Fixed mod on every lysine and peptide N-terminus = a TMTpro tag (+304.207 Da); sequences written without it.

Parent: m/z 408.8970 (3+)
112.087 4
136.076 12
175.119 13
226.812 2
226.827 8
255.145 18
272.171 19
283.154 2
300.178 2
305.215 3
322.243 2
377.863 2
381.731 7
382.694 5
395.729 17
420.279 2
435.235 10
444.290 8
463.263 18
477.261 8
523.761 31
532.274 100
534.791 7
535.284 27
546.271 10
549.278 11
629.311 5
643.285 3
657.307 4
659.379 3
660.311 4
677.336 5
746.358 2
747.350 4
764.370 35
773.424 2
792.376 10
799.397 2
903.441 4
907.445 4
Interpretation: RSQNYPR
Certainty: 99%
Close rivals: none found
Molecular formula: C46[13C]7H86N16[15N]2O15
Theoretical neutral mass: 1223.6696 Da
Precursor mass error: -0.3 ppm
Intensity explained: 38%
Bonds covered: 6 of 6
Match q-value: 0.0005
Source protein: HTH cro/C1-type domain-containing protein (Bd0687, Q6MQ01)
Organism: Bdellovibrio bacteriovorus
Measured neutral mass: 1223.669 Da
Assigned peaks: 112.087 is R-NH3 immonium | 136.076 is Y immonium | 175.119 is y1 | 255.145 is y2-NH3 | 272.171 is y2 | 305.215 is tag ion | 395.729 is b4++ | 435.235 is y3 | 477.261 is b5++ | 549.278 is y4 | 659.379 is b3-NH3 | 660.311 is y5-NH3 | 677.336 is y5 | 746.358 is y6-H2O | 764.370 is y6 | 773.424 is b4-NH3

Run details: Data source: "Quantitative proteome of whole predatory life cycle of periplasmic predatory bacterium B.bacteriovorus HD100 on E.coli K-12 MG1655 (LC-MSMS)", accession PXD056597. The sample comes from Bdellovibrio bacteriovorus HD100. Experimental condition: strain: HD100 and K-12 MG1655; material: cell pellet; genotype: wild type; medium: Ca/HEPES buffer. The enzyme used for digestion was trypsin. MS used: Orbitrap Fusion Lumos.